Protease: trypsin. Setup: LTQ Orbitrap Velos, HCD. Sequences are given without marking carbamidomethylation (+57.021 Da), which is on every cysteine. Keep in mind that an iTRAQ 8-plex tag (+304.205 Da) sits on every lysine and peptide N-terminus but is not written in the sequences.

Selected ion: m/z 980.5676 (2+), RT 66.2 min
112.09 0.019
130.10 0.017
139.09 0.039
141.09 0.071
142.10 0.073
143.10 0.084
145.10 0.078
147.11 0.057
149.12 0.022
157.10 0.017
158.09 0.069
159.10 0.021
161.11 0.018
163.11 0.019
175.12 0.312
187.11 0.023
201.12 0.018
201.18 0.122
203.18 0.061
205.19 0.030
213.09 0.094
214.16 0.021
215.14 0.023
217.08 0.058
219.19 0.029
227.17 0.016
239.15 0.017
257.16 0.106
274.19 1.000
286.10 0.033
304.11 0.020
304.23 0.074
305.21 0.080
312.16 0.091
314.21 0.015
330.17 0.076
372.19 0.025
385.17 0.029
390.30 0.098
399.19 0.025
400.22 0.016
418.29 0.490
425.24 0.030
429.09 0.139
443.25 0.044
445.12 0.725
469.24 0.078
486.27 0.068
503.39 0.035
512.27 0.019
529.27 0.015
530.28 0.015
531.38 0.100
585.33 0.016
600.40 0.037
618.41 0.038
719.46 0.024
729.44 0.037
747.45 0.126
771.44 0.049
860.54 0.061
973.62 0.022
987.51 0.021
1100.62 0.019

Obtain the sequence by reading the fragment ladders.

A precursor at m/z 980.5676 with charge 2+ means a neutral mass of 1959.121 Da.

The y-ion series, read from the C-terminus, with a start of 19.018 (water plus a proton):
y1 175.12: +156.10 = R
y2 274.19: +99.07 = V
y4 486.27: +212.08 = a gap (could be D + P, in either order)
y5 585.33: +99.06 = V
y7 771.44: +186.11 = a gap (could be S + V, in either order)
y9 987.51: +216.07 = a gap (could be D + T, or E + S, in either order)
Between the last y ion and the whole peptide (MH+): 972.62 = an unresolved gap

Start at 1.007 (a proton) and follow the b series from the N-terminus:
b1 418.29: +417.28 = L/I with the terminal +304.21
b2 531.38: +113.09 = L/I
b3 618.41: +87.03 = S
b4 747.45: +129.04 = E
b5 860.54: +113.09 = L/I
b6 973.62: +113.08 = L/I

So far the sequence reads LLSELL(216.07 Da)(186.11 Da)V(212.08 Da)VR, with masses in place of the unread parts. L stands for leucine or isoleucine, which have the same mass.

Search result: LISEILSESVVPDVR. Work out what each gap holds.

216.07: SE, 216.075 by calculation
186.11: SV, 186.100 by calculation
212.08: PD, 212.080 by calculation
The peptide's calculated mass is 1959.120 Da.

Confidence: 99%
Interpreted peaks:
  112.09 imm R-NH3
  158.09 y1-NH3
  175.12 y1
  187.11 int(SV)
  201.12 int(IS)
  213.09 int(PD)
  217.08 int(SE)
  227.17 int(IL)
  257.16 y2-NH3
  274.19 y2
  286.10 int(SES-H2O)
  304.11 int(SES)
  305.21 intact tag
  312.16 int(VPD)
  314.21 int(ILS)
  330.17 int(ISE)
  372.19 y3-NH3
  390.30 a1
  418.29 b1
  443.25 int(ISEI)
  469.24 y4-NH3
  486.27 y4
  503.39 a2
  531.38 b2
  585.33 y5
  600.40 b3-H2O
  618.41 b3
  719.46 a4
  729.44 b4-H2O
  747.45 b4
  771.44 y7
  860.54 b5
  973.62 b6
  987.51 y9